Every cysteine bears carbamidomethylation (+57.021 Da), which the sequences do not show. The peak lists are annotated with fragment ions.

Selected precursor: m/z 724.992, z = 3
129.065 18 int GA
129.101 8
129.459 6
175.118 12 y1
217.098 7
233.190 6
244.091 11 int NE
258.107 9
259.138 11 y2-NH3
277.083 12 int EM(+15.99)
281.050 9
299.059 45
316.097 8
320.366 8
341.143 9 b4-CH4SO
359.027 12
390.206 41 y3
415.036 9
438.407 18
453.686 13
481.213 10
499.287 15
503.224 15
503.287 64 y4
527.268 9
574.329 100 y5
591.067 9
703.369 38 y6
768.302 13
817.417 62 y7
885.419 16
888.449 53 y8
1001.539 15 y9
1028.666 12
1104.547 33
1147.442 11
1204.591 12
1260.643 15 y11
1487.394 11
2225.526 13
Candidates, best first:
* AEM(+15.99)GANEHGVCIANEAINTR (90%)
Modified residues: oxidation on M3
Molecular formula: C86H141N29O33S2
Share of listed intensity explained: 58%
From protein: Secernin-1 (SCRN1, Q12765)
Observed mass: 2171.954 Da

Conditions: Sample from Homo sapiens. Peptide fragmentation: HCD.